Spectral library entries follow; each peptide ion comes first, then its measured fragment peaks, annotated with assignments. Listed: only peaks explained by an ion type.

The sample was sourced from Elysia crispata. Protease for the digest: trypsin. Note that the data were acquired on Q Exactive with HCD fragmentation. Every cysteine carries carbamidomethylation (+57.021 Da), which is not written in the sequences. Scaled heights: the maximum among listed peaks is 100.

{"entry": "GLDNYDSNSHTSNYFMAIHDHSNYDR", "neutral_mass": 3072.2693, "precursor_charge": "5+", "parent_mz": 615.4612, "ions": [
  {"mz": 286.140, "intensity": 12, "label": "b3"},
  {"mz": 322.188, "intensity": 6, "label": "int. AIH"},
  {"mz": 350.155, "intensity": 13, "label": "int. FMA"},
  {"mz": 383.156, "intensity": 6, "label": "b4-NH3"},
  {"mz": 393.137, "intensity": 7, "label": "int. DNY"},
  {"mz": 437.215, "intensity": 12, "label": "int. AIHD"},
  {"mz": 453.211, "intensity": 9, "label": "y3"},
  {"mz": 513.213, "intensity": 11, "label": "y8-H2O++"},
  {"mz": 522.217, "intensity": 34, "label": "y8++"},
  {"mz": 567.255, "intensity": 15, "label": "y4"},
  {"mz": 578.758, "intensity": 13, "label": "y9++"},
  {"mz": 654.284, "intensity": 36, "label": "y5"},
  {"mz": 679.797, "intensity": 37, "label": "y11++"},
  {"mz": 703.299, "intensity": 6, "label": "y17+++"},
  {"mz": 753.337, "intensity": 17, "label": "y12++"},
  {"mz": 773.333, "intensity": 7, "label": "y6-H2O"},
  {"mz": 791.342, "intensity": 100, "label": "y6"},
  {"mz": 889.357, "intensity": 6, "label": "y7-NH3"},
  {"mz": 906.368, "intensity": 89, "label": "y7"},
  {"mz": 935.404, "intensity": 15, "label": "y15++"},
  {"mz": 985.932, "intensity": 14, "label": "y16++"},
  {"mz": 1043.427, "intensity": 67, "label": "y8"},
  {"mz": 1045.446, "intensity": 14, "label": "y17-H2O++"},
  {"mz": 1156.506, "intensity": 9, "label": "y9"},
  {"mz": 1227.544, "intensity": 22, "label": "y10"},
  {"mz": 1358.583, "intensity": 9, "label": "y11"}
]}
Match confidence: high

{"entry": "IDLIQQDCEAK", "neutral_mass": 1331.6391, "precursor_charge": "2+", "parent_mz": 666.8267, "ions": [
  {"mz": 101.071, "intensity": 19, "label": "Q immonium"},
  {"mz": 102.056, "intensity": 10, "label": "E immonium"},
  {"mz": 129.102, "intensity": 81, "label": "y1-H2O"},
  {"mz": 130.086, "intensity": 32, "label": "y1-NH3"},
  {"mz": 133.043, "intensity": 23, "label": "C(cam) immonium"},
  {"mz": 147.113, "intensity": 46, "label": "y1"},
  {"mz": 200.140, "intensity": 23, "label": "y2-H2O"},
  {"mz": 201.124, "intensity": 59, "label": "a2"},
  {"mz": 211.108, "intensity": 16, "label": "b2-H2O"},
  {"mz": 218.150, "intensity": 17, "label": "y2"},
  {"mz": 229.118, "intensity": 100, "label": "b2"},
  {"mz": 314.206, "intensity": 13, "label": "a3"},
  {"mz": 329.184, "intensity": 11, "label": "y3-H2O"},
  {"mz": 342.203, "intensity": 85, "label": "b3"},
  {"mz": 507.225, "intensity": 27, "label": "y4"},
  {"mz": 622.249, "intensity": 41, "label": "y5"},
  {"mz": 733.283, "intensity": 21, "label": "y6-NH3"},
  {"mz": 750.304, "intensity": 44, "label": "y6"},
  {"mz": 860.352, "intensity": 36, "label": "y7-H2O"},
  {"mz": 861.337, "intensity": 61, "label": "y7-NH3"},
  {"mz": 878.369, "intensity": 55, "label": "y7"},
  {"mz": 991.445, "intensity": 32, "label": "y8"}
]}
Match confidence: high

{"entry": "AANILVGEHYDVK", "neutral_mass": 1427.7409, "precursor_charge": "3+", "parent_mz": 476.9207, "ions": [
  {"mz": 102.056, "intensity": 10, "label": "E immonium"},
  {"mz": 110.071, "intensity": 41, "label": "H immonium"},
  {"mz": 115.087, "intensity": 64, "label": "a2"},
  {"mz": 129.102, "intensity": 100, "label": "y1-H2O"},
  {"mz": 130.086, "intensity": 30, "label": "y1-NH3"},
  {"mz": 136.076, "intensity": 58, "label": "Y immonium"},
  {"mz": 143.082, "intensity": 27, "label": "b2"},
  {"mz": 147.113, "intensity": 45, "label": "y1"},
  {"mz": 229.131, "intensity": 8, "label": "a3"},
  {"mz": 246.182, "intensity": 42, "label": "y2"},
  {"mz": 257.124, "intensity": 17, "label": "b3"},
  {"mz": 324.130, "intensity": 10, "label": "int. GEH"},
  {"mz": 341.220, "intensity": 9, "label": "int. NIL"},
  {"mz": 416.157, "intensity": 9, "label": "int. HYD"},
  {"mz": 524.270, "intensity": 8, "label": "y4"},
  {"mz": 661.325, "intensity": 8, "label": "y5"},
  {"mz": 847.391, "intensity": 26, "label": "y7"},
  {"mz": 946.469, "intensity": 22, "label": "y8"},
  {"mz": 1059.538, "intensity": 10, "label": "y9"}
]}
Match confidence: high

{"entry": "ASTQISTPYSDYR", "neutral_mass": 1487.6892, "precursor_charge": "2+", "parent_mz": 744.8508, "ions": [
  {"mz": 136.076, "intensity": 44, "label": "Y immonium"},
  {"mz": 159.076, "intensity": 27, "label": "b2"},
  {"mz": 175.119, "intensity": 56, "label": "y1"},
  {"mz": 338.182, "intensity": 78, "label": "y2"},
  {"mz": 370.172, "intensity": 26, "label": "b4-H2O"},
  {"mz": 800.356, "intensity": 70, "label": "y6"},
  {"mz": 988.432, "intensity": 100, "label": "y8"},
  {"mz": 1101.515, "intensity": 27, "label": "y9"}
]}
Match confidence: high